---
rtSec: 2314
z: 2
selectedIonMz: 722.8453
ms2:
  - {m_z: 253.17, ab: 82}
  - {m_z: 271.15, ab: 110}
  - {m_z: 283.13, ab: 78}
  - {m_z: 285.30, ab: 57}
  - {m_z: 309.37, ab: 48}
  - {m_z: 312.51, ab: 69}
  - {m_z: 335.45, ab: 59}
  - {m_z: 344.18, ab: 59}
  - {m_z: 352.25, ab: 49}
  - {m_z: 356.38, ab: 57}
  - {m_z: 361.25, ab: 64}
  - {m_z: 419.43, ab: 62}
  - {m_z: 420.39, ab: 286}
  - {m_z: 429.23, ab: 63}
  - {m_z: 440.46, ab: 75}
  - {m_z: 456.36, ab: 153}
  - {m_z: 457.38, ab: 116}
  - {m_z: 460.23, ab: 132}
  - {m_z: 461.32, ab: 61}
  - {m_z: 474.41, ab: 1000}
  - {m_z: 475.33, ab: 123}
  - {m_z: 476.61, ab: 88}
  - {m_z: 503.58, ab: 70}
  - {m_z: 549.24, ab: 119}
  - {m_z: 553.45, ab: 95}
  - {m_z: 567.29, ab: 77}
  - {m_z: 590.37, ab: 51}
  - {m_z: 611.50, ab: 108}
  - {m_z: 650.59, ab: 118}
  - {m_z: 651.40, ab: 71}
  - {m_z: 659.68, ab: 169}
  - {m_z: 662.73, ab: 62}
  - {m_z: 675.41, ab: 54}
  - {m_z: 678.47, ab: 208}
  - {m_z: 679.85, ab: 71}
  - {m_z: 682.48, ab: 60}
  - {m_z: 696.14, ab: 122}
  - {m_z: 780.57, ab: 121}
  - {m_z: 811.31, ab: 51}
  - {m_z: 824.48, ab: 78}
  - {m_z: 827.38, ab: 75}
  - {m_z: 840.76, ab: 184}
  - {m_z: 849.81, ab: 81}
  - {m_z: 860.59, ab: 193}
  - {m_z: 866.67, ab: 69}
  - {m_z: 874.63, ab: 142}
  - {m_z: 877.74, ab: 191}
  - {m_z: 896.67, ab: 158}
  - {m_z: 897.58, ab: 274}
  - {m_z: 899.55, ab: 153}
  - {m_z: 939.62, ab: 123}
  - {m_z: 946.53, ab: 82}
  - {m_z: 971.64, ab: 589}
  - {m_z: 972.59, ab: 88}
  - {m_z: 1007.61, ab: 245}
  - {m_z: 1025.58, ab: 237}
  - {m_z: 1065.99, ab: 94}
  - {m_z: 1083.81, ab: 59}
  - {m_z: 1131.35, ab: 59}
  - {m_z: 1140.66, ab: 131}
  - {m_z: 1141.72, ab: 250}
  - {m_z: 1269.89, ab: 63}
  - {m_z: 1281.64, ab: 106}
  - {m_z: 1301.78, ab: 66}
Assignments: 361.25 [y3+], 474.41 [y4+], 896.67 [y8+], 1025.58 [y9+], 420.39 [b1+], 549.24 [b2+], 971.64 [b6+], 1141.72 [b8+], 344.18 [y3-NH3+], 456.36 [y4-H2O+], 1007.61 [y9-H2O+], 675.41 [b4-H2O+], 475.33 [y4+ iso1], 972.59 [b6+ iso1]
Top candidate: [+304.2054]-DEGSYDLGER, probability 95%
PTMs: an iTRAQ 8-plex tag on the N-terminus
Chemical formula: C53[13C]7H93N16[15N]O24
Calculated monoisotopic mass: 1443.6785 Da
Precursor mass error: -1.7 ppm
Share of listed intensity explained: 41%
Stretches of unproven order: G3-D6, E9-R10

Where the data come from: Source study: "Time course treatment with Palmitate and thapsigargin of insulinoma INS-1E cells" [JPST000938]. Species sampled: Rattus rattus. Sample conditions: material: INS-1E insulinoma cells; strain: INS-1E. Digestion: trypsin. Spectra from LTQ Orbitrap Velos, fragmentation method CID. The fragment scans are low resolution (about ±0.5 m/z).